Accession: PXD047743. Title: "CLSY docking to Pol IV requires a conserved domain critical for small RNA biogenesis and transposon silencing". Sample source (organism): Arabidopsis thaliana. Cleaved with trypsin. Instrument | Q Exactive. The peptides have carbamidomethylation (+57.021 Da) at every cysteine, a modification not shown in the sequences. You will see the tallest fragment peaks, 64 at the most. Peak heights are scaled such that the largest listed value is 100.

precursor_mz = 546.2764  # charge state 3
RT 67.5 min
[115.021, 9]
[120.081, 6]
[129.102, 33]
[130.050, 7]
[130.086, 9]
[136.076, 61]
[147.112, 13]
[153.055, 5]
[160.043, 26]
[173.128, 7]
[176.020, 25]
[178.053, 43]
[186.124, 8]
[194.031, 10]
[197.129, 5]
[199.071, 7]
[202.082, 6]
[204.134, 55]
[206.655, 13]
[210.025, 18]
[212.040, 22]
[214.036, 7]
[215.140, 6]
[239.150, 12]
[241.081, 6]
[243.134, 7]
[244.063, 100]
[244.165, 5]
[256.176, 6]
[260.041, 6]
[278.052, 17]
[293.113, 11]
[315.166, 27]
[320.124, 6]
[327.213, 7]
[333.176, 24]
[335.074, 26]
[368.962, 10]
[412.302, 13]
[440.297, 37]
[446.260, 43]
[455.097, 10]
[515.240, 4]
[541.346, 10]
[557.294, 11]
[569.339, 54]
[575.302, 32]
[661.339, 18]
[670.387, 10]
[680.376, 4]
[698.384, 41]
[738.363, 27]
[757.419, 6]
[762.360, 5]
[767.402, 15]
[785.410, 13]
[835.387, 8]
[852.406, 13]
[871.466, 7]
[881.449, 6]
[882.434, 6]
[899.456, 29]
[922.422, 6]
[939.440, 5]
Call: VRALEESNYELEGK (almost certain)
Chemical formula: C70H113N19O26; Intensity explained: 62%; Bonds covered: 12 of 13; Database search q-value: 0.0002; From protein: Keratin, type I cytoskeletal 10 (KRT10, P13645); Organism: Homo sapiens; Precursor neutral mass: 1635.807 Da
Fragment assignments: {"147.112": "y1 +K", "204.134": "y2 +G", "333.176": "y3 +E", "446.260": "y4 +L", "575.302": "y5 +E", "738.363": "y6 +Y", "852.406": "y7 +N", "939.440": "y8 +S", "256.176": "b2 +VR", "327.213": "b3 +A", "440.297": "b4 +L", "569.339": "b5 +E", "698.384": "b6 +E", "785.410": "b7 +S", "899.456": "b8 +N", "129.102": "y1-H2O", "130.086": "y1-NH3", "186.124": "y2-H2O", "315.166": "y3-H2O", "557.294": "y5-H2O", "835.387": "y7-NH3", "922.422": "y8-NH3", "239.150": "b2-NH3", "120.081": "b2-NH3++", "680.376": "b6-H2O", "767.402": "b7-H2O", "881.449": "b8-H2O", "882.434": "b8-NH3", "412.302": "a4", "541.346": "a5", "670.387": "a6", "757.419": "a7", "871.466": "a8", "202.082": "internal SN", "215.140": "internal LE-CO", "243.134": "internal LE", "293.113": "internal YE", "136.076": "imm Y"}